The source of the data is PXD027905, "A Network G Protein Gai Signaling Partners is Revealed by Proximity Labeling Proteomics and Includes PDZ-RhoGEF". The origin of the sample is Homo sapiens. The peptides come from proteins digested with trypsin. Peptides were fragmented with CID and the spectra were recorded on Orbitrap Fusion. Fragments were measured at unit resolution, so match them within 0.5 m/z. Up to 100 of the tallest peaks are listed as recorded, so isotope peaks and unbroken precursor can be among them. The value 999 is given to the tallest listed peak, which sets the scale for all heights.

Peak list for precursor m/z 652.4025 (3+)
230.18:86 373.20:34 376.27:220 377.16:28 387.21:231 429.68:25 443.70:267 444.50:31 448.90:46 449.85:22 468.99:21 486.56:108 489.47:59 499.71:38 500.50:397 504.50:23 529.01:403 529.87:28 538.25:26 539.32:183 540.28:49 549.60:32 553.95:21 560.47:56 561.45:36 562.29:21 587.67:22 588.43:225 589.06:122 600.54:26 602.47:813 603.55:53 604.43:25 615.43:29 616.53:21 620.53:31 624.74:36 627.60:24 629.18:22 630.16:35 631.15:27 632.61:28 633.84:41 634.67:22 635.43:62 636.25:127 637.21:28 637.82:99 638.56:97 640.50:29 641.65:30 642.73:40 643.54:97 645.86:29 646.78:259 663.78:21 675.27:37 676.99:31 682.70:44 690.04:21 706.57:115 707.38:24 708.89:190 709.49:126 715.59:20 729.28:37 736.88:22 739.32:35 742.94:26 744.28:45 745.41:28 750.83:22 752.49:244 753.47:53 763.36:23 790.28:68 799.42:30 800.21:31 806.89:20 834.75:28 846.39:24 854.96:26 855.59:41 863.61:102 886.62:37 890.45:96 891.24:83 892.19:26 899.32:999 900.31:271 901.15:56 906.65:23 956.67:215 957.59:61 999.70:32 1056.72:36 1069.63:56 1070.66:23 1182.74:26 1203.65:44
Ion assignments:
376.27	y1
377.16	y1 isotope
387.21	b3²⁺
443.70	b4²⁺
500.50	b5²⁺
529.01	b6²⁺
539.32	y2
540.28	y2 isotope
602.47	b7²⁺
636.25	y3-NH3
637.21	y3-NH3 isotope
646.78	prec-H2O³⁺
708.89	b9²⁺
752.49	y4
753.47	y4 isotope
886.62	b4
899.32	y5
900.31	y5 isotope
956.67	y6
957.59	y6 isotope
999.70	b5
1056.72	b6
1069.63	y7
1070.66	y7 isotope
1182.74	y8
1203.65	b7
Peptide: [TMT6plex]-GK[TMT6plex]ELLGFVNYK[TMT6plex]
Reliability: very strong
Mods: a TMT 6/10/11-plex tag on the N-terminus, a TMT 6/10/11-plex tag on K2 and a TMT 6/10/11-plex tag on K11; Formula: C84[13C]12H154N17[15N]3O22; Error: -0.2 ppm; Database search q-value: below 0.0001; Residues whose order the peaks leave open: G1-E3, V8-N9